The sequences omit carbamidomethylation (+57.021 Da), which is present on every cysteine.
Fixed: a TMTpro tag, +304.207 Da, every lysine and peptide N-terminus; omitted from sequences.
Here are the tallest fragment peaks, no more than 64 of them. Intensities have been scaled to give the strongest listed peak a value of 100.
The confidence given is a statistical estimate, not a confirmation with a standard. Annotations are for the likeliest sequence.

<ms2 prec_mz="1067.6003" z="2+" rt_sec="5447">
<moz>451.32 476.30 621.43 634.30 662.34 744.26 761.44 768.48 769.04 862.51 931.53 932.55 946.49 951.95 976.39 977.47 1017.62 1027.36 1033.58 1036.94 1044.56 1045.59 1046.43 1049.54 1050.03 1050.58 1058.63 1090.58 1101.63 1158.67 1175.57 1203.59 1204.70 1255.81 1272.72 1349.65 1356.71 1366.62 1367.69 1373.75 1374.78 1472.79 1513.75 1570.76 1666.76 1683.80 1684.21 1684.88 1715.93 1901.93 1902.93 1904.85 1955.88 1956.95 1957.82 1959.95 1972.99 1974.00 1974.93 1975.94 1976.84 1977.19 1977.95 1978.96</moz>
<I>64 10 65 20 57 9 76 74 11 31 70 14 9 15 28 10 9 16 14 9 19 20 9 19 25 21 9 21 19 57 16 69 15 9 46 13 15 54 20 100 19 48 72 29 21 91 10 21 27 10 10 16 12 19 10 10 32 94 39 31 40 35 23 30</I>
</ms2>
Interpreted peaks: [(451.32, "y1"), (621.43, "y3"), (768.48, "y4"), (931.53, "y5"), (1044.56, "y6"), (1101.63, "y7"), (1158.67, "y8"), (1272.72, "y9"), (1373.75, "y10"), (1472.79, "y11"), (1715.93, "y13"), (476.30, "b2"), (662.34, "b3"), (761.44, "b4"), (862.51, "b5"), (976.39, "b6"), (1033.58, "b7"), (1090.58, "b8"), (1203.59, "b9"), (1366.62, "b10"), (1513.75, "b11"), (1570.76, "b12"), (1683.80, "b13"), (1356.71, "y10-NH3"), (744.26, "b4-NH3"), (1349.65, "b10-NH3"), (1666.76, "b13-NH3"), (634.30, "a3"), (1058.63, "prec-H2O^2"), (932.55, "y5 M+1"), (977.47, "b6 M+1"), (1204.70, "b9 M+1"), (1367.69, "b10 M+1"), (1374.78, "y10 M+1")]
Potential peptides:
1. NGWVTNGGLYFGIK, probability 0.99
Mods: only the fixed ones | Molecular formula: C88[13C]14H154N20[15N]4O25 | Precursor mass error: -0.4 ppm | Matched intensity: 68% | Source protein: Lipoprotein (KY5_2283, A0A291Q6E4) | Residues: 67-80 | Taxon: Streptomyces formicae | Observed mass: 2133.186 Da | Order not shown by the fragments: none

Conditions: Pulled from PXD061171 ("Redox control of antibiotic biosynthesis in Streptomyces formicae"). The sample was prepared from Streptomyces formicae. Sample details: material: whole-cell biomass; medium: SFM agar; time: 5 days growth. The protease here was trypsin. MS/MS on Orbitrap Eclipse, fragmentation by CID. Fragment masses are of low resolution, good to about 0.5 m/z.